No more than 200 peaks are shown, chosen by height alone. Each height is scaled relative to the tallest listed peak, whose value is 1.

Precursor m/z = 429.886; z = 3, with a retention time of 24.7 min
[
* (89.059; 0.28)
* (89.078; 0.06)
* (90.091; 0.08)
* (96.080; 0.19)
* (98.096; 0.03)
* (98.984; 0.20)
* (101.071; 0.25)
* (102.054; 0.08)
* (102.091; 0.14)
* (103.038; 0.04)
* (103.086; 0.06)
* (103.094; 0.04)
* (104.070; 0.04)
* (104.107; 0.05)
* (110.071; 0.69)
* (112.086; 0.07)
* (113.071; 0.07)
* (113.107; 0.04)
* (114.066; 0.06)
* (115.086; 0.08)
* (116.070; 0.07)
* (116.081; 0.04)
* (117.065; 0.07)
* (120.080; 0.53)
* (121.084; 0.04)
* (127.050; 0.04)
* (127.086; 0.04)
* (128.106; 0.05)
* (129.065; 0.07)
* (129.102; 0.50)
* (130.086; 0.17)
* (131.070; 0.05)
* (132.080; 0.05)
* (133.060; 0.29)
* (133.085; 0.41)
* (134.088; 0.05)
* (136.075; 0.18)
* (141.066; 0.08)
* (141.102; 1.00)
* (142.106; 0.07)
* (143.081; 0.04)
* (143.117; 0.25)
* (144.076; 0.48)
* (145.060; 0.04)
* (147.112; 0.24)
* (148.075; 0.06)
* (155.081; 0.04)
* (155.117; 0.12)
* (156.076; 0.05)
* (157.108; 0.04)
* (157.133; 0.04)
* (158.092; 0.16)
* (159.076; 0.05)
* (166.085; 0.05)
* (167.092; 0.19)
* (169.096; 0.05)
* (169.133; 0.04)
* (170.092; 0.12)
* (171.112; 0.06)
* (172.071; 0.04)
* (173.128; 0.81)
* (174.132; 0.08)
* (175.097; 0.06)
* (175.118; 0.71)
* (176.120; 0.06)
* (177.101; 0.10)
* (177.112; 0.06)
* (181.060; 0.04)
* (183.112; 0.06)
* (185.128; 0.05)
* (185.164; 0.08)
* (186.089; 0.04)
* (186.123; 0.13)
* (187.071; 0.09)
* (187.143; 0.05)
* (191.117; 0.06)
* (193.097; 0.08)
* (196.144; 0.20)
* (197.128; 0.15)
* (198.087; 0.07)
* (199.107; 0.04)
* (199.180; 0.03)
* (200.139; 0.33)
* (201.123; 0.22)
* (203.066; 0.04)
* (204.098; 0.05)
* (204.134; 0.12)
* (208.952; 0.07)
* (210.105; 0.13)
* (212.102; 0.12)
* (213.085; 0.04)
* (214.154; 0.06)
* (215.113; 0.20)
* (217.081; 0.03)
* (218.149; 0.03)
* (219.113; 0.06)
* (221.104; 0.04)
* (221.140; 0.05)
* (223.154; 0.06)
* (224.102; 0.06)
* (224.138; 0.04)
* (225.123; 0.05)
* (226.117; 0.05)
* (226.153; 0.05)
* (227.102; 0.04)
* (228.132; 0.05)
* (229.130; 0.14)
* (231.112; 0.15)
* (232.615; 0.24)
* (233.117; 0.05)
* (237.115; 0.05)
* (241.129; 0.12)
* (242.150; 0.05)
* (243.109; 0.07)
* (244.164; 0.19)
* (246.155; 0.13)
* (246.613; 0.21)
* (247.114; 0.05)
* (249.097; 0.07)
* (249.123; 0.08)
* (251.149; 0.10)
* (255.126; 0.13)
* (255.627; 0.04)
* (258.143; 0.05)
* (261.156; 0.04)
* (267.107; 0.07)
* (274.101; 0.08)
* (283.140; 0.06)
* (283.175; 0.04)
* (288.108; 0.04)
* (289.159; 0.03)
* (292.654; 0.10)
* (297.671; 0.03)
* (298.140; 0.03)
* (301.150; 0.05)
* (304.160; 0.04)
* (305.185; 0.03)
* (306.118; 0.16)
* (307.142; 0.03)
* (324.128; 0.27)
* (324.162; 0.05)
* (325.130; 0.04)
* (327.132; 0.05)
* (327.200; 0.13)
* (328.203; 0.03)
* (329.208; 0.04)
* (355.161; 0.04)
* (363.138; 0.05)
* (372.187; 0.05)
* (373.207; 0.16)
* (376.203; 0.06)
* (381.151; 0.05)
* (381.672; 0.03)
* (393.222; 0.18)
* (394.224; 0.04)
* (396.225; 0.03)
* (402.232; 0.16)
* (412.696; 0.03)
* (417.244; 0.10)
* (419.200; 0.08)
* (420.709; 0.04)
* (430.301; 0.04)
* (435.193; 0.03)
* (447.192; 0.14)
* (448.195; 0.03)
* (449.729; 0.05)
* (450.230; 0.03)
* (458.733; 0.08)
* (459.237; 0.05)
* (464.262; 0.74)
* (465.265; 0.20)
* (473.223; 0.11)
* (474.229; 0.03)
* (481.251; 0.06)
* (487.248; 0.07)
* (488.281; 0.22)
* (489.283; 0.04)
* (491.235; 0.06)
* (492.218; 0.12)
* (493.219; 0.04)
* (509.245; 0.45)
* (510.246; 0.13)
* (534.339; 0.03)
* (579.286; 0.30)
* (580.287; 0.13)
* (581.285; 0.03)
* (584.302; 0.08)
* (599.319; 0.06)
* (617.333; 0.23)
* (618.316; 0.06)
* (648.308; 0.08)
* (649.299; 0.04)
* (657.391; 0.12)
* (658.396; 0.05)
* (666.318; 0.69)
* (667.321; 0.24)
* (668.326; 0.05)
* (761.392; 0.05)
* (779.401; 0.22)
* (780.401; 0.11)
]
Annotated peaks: y1 175.118, y2 246.155, y3 393.222, y4 464.262, y5 579.286, y6 666.318, y7 779.401, y8++ 458.733, b1 186.123, b3 372.187, b4 509.245, b4++ 255.126, b7++ 412.696, y1-H2O 157.108, y1-NH3 158.092, y2-NH3 229.130, y6-H2O 648.308, y7-H2O 761.392, y8-H2O++ 449.729, b2-NH3 226.117, b2-H2O++ 113.071, b3-NH3 355.161, b4-H2O 491.235, b4-NH3 492.218, b4-NH3++ 246.613, a4 481.251, int SDA 274.101, int GEH-H2O 306.118, int GEH 324.128, immonium E 102.054, immonium H 110.071, immonium R-NH3 112.086, immonium F 120.080, immonium F isotope 121.084, y1 isotope 176.120, b4-NH3++ isotope 247.114, b4++ isotope 255.627, int GEH isotope 325.130, y3 isotope 394.224, y8-H2O++ isotope 450.230, y8++ isotope 459.237, y4 isotope 465.265, b4-NH3 isotope 493.219, b4 isotope 510.246, y5 isotope 580.287, y5 2nd isotope 581.285, y6 isotope 667.321, y6 2nd isotope 668.326, y7 isotope 780.401
Ranked matches: {"(cam)-KGEHLSDAFAR": "very weak", "KGEH(cam)LSDAFAR": "very weak", "KGE(cam)HLSDAFAR": "very weak"}
Neutral mass: 1286.636 Da

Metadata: Experimental condition: genotype: wild type. Proteins were cut into peptides with trypsin. Dissociation method: HCD.